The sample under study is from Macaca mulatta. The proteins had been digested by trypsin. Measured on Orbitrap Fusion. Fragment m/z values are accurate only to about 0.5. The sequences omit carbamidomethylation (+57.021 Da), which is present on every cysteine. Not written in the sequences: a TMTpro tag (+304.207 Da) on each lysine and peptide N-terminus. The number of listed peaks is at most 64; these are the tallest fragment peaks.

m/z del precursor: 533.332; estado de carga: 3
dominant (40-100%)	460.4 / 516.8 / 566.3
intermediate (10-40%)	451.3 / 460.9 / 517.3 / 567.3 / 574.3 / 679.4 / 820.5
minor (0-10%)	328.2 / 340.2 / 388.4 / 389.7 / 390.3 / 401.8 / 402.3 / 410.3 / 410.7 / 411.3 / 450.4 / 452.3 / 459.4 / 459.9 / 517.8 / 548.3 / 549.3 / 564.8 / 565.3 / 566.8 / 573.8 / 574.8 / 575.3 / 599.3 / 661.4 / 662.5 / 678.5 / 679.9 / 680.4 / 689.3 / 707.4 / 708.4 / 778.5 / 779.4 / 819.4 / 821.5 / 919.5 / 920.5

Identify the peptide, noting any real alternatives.
LMASIVLDK
Conf.: near certain

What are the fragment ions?
516.8 -> b_7++ | 460.4 -> b_6++ | 566.3 -> y_2 | 679.4 -> y_3 | 451.3 -> y_1 | 574.3 -> b_8++ | 820.5 -> b_5 | 410.7 -> b_5++ | 565.3 -> b_8-H2O++ | 401.8 -> b_5-H2O++ | 919.5 -> b_6 | 548.3 -> y_2-H2O | 389.7 -> y_4++ | 452.3 -> y_1 isotope | 778.5 -> y_4 | 821.5 -> b_5 isotope | 661.4 -> y_3-H2O | 340.2 -> y_3++ | 920.5 -> b_6 isotope | 689.3 -> b_4-H2O | 707.4 -> b_4 | 708.4 -> b_4 isotope | 662.5 -> y_3-H2O isotope | 779.4 -> y_4 isotope

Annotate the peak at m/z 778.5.
Peak at m/z 778.5, assigned y_4: the last 4 residues (VLDK), charge 1+.

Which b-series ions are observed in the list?
b4, b5, b6, b7 and b8.

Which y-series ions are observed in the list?
y1, y2, y3 and y4.